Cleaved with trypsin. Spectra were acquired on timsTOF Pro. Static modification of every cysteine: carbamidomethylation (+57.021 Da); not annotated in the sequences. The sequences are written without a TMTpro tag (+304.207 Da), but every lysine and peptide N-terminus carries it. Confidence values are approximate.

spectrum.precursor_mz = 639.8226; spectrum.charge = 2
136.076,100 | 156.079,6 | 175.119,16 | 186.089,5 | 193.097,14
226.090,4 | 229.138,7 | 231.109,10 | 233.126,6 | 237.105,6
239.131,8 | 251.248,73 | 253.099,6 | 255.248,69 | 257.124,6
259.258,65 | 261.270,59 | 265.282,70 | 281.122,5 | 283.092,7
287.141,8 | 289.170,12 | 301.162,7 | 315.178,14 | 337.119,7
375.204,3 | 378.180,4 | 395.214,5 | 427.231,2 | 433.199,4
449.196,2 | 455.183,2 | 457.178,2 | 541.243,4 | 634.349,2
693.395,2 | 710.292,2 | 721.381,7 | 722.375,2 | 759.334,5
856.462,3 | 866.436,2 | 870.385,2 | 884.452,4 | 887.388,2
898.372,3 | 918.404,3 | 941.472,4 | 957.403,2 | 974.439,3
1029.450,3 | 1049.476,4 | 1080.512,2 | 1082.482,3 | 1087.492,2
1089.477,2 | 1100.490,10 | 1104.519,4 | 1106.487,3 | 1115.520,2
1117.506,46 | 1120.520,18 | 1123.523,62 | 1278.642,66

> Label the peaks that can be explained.
136.076 [Imm-Y]; 1278.642 [precursor]; 175.119 [y1]; 721.381 [b5]; 759.334 [y7]; 378.180 [y3-NH3]; 941.472 [b7]; 1104.519 [b8]; 884.452 [b6]; 541.243 [y4-NH3]; 870.385 [y8-NH3]; 887.388 [y8]; 866.436 [b6-H2O]; 634.349 [b4]; 1087.492 [b8-NH3]

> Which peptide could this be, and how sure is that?
SQGGSYGYR, 0.99